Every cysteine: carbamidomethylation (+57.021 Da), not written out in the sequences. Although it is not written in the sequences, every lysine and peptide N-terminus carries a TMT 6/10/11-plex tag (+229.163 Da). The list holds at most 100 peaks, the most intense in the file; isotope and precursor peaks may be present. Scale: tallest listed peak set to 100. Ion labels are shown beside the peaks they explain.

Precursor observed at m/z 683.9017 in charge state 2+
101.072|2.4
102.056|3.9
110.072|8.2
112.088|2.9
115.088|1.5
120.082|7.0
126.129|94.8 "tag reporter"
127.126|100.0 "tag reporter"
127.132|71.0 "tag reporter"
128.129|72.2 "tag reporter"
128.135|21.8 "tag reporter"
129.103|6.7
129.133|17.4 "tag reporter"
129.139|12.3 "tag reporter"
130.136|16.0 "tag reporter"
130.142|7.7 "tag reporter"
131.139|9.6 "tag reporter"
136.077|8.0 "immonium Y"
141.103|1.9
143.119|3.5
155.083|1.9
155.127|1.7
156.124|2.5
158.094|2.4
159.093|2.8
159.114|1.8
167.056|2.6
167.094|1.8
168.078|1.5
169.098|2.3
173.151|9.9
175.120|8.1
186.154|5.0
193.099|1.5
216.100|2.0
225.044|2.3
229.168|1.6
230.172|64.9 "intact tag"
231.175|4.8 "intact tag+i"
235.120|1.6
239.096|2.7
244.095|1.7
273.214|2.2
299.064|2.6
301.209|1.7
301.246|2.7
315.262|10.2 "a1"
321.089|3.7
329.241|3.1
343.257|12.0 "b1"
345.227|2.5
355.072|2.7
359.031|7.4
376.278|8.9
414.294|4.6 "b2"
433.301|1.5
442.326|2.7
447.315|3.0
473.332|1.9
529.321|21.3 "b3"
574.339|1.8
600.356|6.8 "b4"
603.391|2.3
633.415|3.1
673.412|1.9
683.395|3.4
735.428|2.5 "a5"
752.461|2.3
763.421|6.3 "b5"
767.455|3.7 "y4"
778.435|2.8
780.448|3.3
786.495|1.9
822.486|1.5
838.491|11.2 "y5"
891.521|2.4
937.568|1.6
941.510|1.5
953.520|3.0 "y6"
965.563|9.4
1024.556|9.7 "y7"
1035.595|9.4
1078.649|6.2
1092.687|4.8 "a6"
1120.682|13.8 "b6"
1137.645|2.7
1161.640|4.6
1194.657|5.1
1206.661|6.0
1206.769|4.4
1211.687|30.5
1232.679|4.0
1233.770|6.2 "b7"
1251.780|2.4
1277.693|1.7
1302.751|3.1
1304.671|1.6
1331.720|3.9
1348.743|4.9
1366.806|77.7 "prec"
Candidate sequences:
- IADAYKID (0.99)
Modifications: only the fixed ones; Chemical formula: C57[13C]8H105N11[15N]2O18; Theoretical neutral mass: 1365.7910 Da; Error: -1.5 ppm; Matched intensity: 72%; Bond coverage: 7 of 7; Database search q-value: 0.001; Source protein: Thiol:disulfide interchange protein (H16_A0161, Q0KFA8); Residues: 164-171; Neutral mass: 1365.789 Da; Stretches of unproven order: none

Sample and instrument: Origin (species): Cupriavidus necator H16. Sample conditions: strain: H16; material: cells. The peptides result from digestion with trypsin. Measured on Q Exactive. Fragment peaks have been charge-reduced to 1+ wherever their charge could be determined.